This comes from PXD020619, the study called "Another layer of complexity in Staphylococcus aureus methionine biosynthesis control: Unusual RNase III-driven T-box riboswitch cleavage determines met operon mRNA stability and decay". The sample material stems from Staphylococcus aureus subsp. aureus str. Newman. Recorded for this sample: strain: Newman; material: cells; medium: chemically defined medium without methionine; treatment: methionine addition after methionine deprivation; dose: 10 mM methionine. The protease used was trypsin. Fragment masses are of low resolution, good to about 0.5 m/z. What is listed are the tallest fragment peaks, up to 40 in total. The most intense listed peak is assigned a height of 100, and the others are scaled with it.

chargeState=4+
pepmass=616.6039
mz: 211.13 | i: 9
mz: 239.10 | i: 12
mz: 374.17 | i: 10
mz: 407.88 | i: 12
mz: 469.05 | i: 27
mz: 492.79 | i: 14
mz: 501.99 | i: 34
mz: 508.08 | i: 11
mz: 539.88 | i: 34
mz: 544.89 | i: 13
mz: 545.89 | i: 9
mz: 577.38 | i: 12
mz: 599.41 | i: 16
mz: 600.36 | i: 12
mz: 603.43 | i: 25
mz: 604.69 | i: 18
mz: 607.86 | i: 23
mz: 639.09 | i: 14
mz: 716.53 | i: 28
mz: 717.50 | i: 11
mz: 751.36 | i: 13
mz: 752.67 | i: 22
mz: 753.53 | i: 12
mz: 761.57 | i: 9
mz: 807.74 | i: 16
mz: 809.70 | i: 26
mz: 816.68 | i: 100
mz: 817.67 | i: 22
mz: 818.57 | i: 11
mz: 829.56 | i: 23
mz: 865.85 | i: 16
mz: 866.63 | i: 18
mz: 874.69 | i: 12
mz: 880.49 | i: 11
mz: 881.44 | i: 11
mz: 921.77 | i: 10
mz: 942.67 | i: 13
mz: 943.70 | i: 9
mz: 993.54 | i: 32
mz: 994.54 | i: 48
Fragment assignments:
603.43 y5
716.53 y6 +I
829.56 y7 +I
942.67 y8 +L
816.68 y14(2+)
544.89 y14(3+)
921.77 y16(2+) +PL
761.57 b13(2+)
874.69 b15(2+) +LI
639.09 b11-H2O(2+)
752.67 b13-H2O(2+)
717.50 y6 isotope
943.70 y8 isotope
Match: QDQNK(+8.01)PLPVEHQVLIIYALTK(+8.01) [high]
Precursor mass error: -0.1 ppm | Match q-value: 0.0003 | Protein: ATP synthase subunit alpha (atpA, A6QIU9) | Position in protein: 422-442 | Taxon: Staphylococcus aureus | Neutral mass: 2462.386 Da